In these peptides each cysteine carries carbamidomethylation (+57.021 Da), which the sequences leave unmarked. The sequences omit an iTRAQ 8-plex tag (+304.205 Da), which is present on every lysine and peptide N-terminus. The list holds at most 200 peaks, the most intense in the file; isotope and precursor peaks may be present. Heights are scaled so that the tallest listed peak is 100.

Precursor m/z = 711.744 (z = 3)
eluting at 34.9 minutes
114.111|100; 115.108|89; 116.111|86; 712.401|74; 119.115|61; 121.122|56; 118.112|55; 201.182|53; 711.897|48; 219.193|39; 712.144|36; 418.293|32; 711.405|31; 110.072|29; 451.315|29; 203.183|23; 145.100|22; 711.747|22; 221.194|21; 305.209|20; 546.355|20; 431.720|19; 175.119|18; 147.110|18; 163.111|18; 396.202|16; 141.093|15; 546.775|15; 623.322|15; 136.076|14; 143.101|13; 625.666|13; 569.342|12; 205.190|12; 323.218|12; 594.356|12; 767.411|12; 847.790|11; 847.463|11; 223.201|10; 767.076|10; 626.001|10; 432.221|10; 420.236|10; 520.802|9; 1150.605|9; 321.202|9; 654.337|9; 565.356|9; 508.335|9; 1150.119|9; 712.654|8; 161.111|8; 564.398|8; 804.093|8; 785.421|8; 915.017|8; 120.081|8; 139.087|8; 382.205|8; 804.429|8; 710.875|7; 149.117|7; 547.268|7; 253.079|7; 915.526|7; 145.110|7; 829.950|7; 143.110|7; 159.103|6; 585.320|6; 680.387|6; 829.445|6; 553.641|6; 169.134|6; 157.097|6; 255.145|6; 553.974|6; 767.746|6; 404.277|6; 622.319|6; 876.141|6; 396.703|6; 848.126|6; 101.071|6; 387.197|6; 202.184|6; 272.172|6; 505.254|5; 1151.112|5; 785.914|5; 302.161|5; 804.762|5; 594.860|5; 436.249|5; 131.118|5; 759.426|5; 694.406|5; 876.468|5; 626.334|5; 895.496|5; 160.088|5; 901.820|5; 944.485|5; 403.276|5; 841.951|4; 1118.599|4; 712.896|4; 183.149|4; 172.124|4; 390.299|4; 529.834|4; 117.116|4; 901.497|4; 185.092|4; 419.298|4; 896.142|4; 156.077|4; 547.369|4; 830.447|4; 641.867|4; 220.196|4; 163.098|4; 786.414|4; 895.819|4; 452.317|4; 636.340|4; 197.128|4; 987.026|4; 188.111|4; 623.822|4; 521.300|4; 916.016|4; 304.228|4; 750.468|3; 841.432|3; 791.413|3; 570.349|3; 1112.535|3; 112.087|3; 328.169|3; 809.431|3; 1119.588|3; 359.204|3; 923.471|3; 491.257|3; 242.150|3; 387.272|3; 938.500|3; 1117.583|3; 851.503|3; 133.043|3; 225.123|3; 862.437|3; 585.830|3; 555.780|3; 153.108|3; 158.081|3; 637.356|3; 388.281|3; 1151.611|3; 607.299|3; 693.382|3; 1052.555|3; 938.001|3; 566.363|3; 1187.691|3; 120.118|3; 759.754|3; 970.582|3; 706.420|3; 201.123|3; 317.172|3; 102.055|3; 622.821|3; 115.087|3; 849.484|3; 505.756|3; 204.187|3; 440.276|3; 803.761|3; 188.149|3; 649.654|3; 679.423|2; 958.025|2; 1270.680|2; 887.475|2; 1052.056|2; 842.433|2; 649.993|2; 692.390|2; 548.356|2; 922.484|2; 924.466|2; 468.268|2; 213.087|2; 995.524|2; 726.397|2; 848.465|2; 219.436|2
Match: MGKDEITADLK
Estimated confidence: 0.70
Observed mass: 2132.210 Da
Interpreted peaks: y1 +K 451.32, y2 +L 564.40, y3 +D 679.42, y4 +A 750.47, y5 +T 851.50, y10^2 849.48, b1 +M 436.25, b4^2 +GKD 520.80, b5^2 +E 585.32, b6^2 +I 641.87, b7^2 +T 692.39, b9^2 +AD 785.42, b10^2 +L 841.95, y2-17 547.37, prec^3 711.75, imm. E 102.06, intact tag 305.21, reporter ion 114.11, reporter ion 115.11, reporter ion 116.11, reporter ion 117.12, reporter ion 118.11, reporter ion 119.12, reporter ion 120.12, reporter ion 121.12, y1 iso1 452.32, b4^2 iso1 521.30

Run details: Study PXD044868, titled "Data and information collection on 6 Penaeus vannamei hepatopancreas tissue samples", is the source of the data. The specimen is from Penaeus vannamei. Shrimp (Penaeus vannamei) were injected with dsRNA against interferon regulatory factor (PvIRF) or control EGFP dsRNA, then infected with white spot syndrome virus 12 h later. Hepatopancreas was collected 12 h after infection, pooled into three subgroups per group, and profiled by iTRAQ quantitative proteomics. Recorded for this sample: material: hepatopancreas; treatment: white spot syndrome virus infection; time: 12 h post infection. Protein cleavage by trypsin. Acquired on Q Exactive HF.